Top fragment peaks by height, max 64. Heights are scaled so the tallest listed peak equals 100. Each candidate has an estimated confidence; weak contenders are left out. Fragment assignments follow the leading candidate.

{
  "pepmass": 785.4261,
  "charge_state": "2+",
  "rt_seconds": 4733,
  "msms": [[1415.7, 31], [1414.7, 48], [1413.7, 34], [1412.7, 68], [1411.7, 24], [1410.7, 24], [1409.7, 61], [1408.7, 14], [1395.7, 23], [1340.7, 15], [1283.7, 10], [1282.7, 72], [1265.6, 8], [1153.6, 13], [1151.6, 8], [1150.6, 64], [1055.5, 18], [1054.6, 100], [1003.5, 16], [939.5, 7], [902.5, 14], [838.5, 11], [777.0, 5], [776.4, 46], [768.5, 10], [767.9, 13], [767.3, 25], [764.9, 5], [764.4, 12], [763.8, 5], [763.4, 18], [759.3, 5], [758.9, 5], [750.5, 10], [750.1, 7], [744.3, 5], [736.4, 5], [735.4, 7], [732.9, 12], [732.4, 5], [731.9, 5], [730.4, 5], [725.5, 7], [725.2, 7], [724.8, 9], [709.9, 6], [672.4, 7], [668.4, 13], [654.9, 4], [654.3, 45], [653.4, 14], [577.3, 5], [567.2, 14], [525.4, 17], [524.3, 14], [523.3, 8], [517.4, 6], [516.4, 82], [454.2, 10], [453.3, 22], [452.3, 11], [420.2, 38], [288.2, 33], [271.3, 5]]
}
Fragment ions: {"y2+ +LR": 288.2, "y4+ +VE": 516.4, "y6+ +TD": 732.4, "y8+ +GL": 902.5, "y9+ +T": 1003.5, "y10+ +F": 1150.6, "b1+ +[TMTpro]-D": 420.2, "b2+ +F": 567.2, "b3+ +T": 668.4, "b4+ +G": 725.5, "b5+ +L": 838.5, "b6+ +T": 939.5, "b7+ +D": 1054.6, "b8+ +V": 1153.6, "b9+ +E": 1282.7, "b10+ +L": 1395.7, "y2-NH3+": 271.3, "parent-H2O++": 776.4, "y4+ iso1": 517.4, "b7+ iso1": 1055.5, "y10+ iso1": 1151.6, "b9+ iso1": 1283.7}
Top candidate: [TMTpro]-DFTGLTDVELR
Conf.: 0.99
PTMs: a TMTpro tag on the N-terminus; Chemical formula: C63[13C]7H113N15[15N]2O23; Monoisotopic mass: 1568.8371 Da; Bond coverage: 10 of 10; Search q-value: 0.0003; Source protein: Putative rRNA methylase (KY5_1338c, A0A291Q4D1); Protein's organism: Streptomyces formicae; Precursor neutral mass: 1568.838 Da

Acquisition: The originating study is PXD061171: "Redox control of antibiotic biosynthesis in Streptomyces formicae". Taxon: Streptomyces formicae. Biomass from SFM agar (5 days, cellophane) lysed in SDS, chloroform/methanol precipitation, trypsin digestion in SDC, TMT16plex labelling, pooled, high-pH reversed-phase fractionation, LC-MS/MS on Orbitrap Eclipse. Sample conditions: material: whole-cell biomass; medium: SFM agar; time: 5 days growth. The proteins were cleaved with trypsin. Instrument: Orbitrap Eclipse (fragmentation by CID). Fragments were measured at unit resolution, so match them within 0.5 m/z.